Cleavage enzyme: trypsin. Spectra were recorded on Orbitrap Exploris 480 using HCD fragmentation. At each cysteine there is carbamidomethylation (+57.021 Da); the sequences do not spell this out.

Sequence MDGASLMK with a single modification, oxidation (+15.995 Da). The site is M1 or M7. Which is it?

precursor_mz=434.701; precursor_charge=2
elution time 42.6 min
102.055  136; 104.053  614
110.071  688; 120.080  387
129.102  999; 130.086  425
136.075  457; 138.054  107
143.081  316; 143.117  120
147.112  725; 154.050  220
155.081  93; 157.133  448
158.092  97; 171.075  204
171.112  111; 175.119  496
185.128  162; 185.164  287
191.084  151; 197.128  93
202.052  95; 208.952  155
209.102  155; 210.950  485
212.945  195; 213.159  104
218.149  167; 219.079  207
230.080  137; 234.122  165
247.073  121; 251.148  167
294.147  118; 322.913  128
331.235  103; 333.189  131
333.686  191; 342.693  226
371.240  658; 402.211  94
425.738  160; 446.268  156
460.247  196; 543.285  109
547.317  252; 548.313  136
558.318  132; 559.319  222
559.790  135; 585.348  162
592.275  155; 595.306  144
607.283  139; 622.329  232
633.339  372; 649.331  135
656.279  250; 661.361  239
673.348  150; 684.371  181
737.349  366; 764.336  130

The ions b2 at 247.073, y2 at 294.147 and y7 at 737.349 fit M7 and not M1. The site turns out to be M7: MDGASLM(+15.99)K.

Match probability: 98%
What each peak is: {"y1-H2O": 129.102, "y1": 147.112, "imm. M": 104.053, "y1-NH3": 130.086, "y7": 737.349, "a2": 219.079, "y7-CH4SO": 673.348, "b2": 247.073, "y2": 294.147}